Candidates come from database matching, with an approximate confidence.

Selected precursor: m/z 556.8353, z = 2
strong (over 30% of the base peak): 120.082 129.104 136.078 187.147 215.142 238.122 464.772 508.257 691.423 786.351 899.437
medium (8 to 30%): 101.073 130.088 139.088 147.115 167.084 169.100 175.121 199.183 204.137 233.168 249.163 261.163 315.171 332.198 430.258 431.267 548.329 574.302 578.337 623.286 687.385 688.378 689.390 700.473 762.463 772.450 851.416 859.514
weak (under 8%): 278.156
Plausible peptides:
* ALS(-18.01)PAIFVQGK (fairly confident)
Modifications: dehydration on S3 | Elemental formula: C53H85N13O13 | Monoisotopic mass: 1111.6390 Da | Error: +15.3 ppm | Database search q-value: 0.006 | Precursor neutral mass: 1111.656 Da | Residues whose order the peaks leave open: A1-L2
Explained peaks: 101.073: Imm-Q, 120.082: Imm-F, 129.104: y1-H2O, 130.088: y1-NH3, 147.115: y1, 204.137: y2, 238.122: int(S(-18.01)PA), 315.171: y3-NH3, 332.198: y3, 430.258: y8++, 431.267: y4, 464.772: y9++, 578.337: y5, 691.423: y6, 762.463: y7, 859.514: y8

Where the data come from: Sample details: material: bacterial cells; medium: meat simulation medium; time: exponential growth phase. Digestion of the proteins employed trypsin. The spectra come from Q Exactive HF-X, and fragmentation was by HCD.